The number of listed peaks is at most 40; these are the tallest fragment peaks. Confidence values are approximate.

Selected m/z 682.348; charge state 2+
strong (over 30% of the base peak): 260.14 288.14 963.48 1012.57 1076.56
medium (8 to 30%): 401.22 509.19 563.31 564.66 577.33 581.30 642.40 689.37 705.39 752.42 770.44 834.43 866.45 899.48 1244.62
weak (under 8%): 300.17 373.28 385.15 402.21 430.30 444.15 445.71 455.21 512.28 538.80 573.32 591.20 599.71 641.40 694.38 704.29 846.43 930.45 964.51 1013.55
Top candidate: TWLEEQGM[Oxidation]ILK
Estimated probability: 99%
Molecular formula: C61H98N14O19S; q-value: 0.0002; Species: Bos taurus; Stretches of unproven order: T1-W2, G7-M8, I9-K11
Identified fragments:
y_3 373.28
y_5 577.33
y_6 705.39
y_7 834.43
y_8 963.48
y_9 1076.56
b_2 288.14
b_3 401.22
y_6-CH4SO 641.40
y_7-CH4SO 770.44
y_8-CH4SO 899.48
y_9-CH4SO 1012.57
y_10-H2O 1244.62
a_2 260.14

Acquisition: The origin of the sample is Bos taurus. Proteins were digested with trypsin. Measured on timsTOF.